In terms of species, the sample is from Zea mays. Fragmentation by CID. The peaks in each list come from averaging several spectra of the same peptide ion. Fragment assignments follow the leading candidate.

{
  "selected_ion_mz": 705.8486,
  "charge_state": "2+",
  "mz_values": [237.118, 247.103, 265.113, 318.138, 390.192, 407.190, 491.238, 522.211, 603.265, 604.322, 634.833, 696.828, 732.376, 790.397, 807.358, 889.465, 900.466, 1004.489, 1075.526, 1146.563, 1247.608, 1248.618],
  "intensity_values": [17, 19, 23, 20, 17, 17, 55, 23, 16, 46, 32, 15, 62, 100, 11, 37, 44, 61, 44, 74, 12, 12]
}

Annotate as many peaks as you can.
390.19  y(3)
491.24  y(4)
604.32  y(5)
790.40  y(6)
889.47  y(7)
1004.49  y(8)
1075.53  y(9)
1146.56  y(10)
1247.61  y(11)
265.11  b(2)
407.19  b(4)
522.21  b(5)
807.36  b(7)
247.10  b(2)-H2O
318.14  b(3)-H2O
603.27  b(6)-H2O
237.12  a(2)
696.83  parent-H2O 2+
1248.62  y(11) isotope

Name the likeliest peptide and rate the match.
YTAADVWITDQK
Probability correct: 0.99

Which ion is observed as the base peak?
It is y(6) at m/z 790.397: the last 6 residues (WITDQK), charge 1+.

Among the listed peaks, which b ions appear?
b2, b4, b5 and b7.

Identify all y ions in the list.
y3, y4, y5, y6, y7, y8, y9, y10 and y11.